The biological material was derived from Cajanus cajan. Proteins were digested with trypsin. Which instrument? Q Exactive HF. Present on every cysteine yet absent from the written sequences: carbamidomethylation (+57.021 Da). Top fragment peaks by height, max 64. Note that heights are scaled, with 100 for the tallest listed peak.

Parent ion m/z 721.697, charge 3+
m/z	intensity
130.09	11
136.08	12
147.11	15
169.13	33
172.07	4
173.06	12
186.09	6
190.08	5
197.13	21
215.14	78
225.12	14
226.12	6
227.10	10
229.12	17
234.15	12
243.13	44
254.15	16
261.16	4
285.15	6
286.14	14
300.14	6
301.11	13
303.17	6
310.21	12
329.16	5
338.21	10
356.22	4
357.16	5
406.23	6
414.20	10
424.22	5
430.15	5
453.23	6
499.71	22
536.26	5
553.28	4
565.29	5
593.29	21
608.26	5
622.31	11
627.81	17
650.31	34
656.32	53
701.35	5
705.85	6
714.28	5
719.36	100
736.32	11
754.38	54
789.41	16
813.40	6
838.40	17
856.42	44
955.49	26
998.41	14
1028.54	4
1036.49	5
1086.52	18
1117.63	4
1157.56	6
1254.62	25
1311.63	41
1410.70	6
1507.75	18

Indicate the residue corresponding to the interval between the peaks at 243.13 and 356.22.
The gap comes to 113.09. The residue that fits is leucine or isoleucine (L/I), residue mass 113.08.

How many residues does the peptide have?
The peptide is 21 residues long.

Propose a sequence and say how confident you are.
ELIDGQPVGPAMVHPSETASK
Conf.: almost certain

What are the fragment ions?
130.09 (y(1)-NH3); 147.11 (y(1)); 169.13 (int(PV-CO)); 173.06 (int(DG)); 186.09 (int(GQ)); 197.13 (int(PV)); 215.14 (a(2)); 225.12 (b(2)-H2O); 226.12 (int(QP)); 229.12 (int(ID)); 234.15 (y(2)); 243.13 (b(2)); 254.15 (int(PVG)); 286.14 (int(IDG)); 300.14 (int(PAM)); 301.11 (int(DGQ)); 338.21 (b(3)-H2O); 356.22 (b(3)); 357.16 (int(GPAM)); 406.23 (y(4)); 414.20 (int(IDGQ)); 453.23 (b(4)-H2O); 536.26 (int(PAMVH)); 553.28 (int(PVGPAM)); 622.31 (y(6)); 627.81 (y(12)^2); 656.32 (b(6)); 701.35 (y(7)-H2O); 705.85 (y(14)^2); 719.36 (y(7)); 754.38 (y(15)^2); 838.40 (y(8)-H2O); 856.42 (y(8)); 955.49 (y(9)); 1086.52 (y(10)); 1157.56 (y(11)); 1254.62 (y(12)); 1311.63 (y(13)); 1410.70 (y(14)); 1507.75 (y(15))
Likely also present: FHGHEQFDMTGLDPEYNK/3 at m/z 722.32, with 261.16 (y(2)); 424.22 (y(3)); 608.26 (b(5)); 650.31 (y(5)); 736.32 (b(6)); 998.41 (b(8)); 1036.49 (y(9))